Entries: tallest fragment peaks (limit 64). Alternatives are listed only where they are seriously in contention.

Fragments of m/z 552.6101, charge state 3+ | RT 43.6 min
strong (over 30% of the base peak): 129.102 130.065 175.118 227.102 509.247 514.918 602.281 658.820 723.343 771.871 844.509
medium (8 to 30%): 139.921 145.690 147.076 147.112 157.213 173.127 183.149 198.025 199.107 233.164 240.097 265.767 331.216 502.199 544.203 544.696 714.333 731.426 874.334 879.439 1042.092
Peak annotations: y1 175.118; a2 183.149; internal PE-CO 199.107; internal PE 227.102; y2 331.216; y8++ 509.247; y13+++ 514.918; y10++ 602.281; y11++ 658.820; y12-H2O++ 714.333; y12++ 723.343; y13++ 771.871
Top hit: LPEIADHTSTMERR, secure, 99%
Calculated monoisotopic mass: 1654.8097 Da
Explained intensity: 56%
Bonds covered: 7 of 13
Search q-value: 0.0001
Taxon: Bacillus atrophaeus
Measured neutral mass: 1654.808 Da

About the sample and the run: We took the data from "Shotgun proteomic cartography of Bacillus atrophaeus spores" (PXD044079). Taxon: Bacillus atrophaeus ATCC 9372. Sample details: strain: ATCC 9372; material: spores; extract: SDS-PAGE single band, trypsin digest. Protein cleavage by trypsin. The experiment used Q Exactive HF as its mass spectrometer.